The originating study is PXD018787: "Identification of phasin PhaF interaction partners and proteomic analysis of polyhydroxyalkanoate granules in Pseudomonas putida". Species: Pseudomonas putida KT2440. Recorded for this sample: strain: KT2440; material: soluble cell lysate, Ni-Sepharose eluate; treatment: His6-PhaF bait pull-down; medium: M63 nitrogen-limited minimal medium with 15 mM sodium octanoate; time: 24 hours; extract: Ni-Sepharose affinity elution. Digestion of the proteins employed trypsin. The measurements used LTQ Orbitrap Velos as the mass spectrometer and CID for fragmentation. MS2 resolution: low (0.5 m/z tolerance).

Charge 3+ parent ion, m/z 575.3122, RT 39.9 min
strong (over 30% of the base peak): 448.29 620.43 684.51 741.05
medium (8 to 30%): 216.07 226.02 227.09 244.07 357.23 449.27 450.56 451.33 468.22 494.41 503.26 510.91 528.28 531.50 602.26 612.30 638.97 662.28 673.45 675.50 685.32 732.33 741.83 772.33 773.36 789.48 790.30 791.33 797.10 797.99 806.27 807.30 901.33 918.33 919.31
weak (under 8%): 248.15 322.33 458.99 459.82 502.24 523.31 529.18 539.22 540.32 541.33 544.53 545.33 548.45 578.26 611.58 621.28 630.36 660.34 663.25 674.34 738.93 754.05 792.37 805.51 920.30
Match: NEIKALHQQVDSLTK
Assignment confidence: firm, 99%
Mods: none; Molecular formula: C74H126N22O25; Theoretical neutral mass: 1722.9264 Da; Mass error: -6.8 ppm; Explained intensity: 63%; Backbone bonds with an ion: 10 of 14; Protein's organism: Pseudomonas putida; Residues whose order the peaks leave open: A5-H7, V10-D11, S12-L13
Assignments:
  741.05 y13^2
  684.51 y12^2
  620.43 y11^2
  448.29 y4
  790.30 y7
  357.23 b3
  662.28 y6
  806.27 b7
  528.28 y9^2 or a5
  244.07 b2
  918.33 y8
  789.48 b14^2
  638.97 b11^2
  226.02 b2-H2O
  468.22 b4-NH3 or b8^2
  807.30 b7 13C
  494.41 y13^3
  449.27 y4 13C
  673.45 b12-H2O^2
  216.07 a2
  791.33 y7 13C
  919.31 y8 13C
  663.25 y6 13C
  805.51 y14^2
  738.93 b13^2
  539.22 b5-NH3
  248.15 y2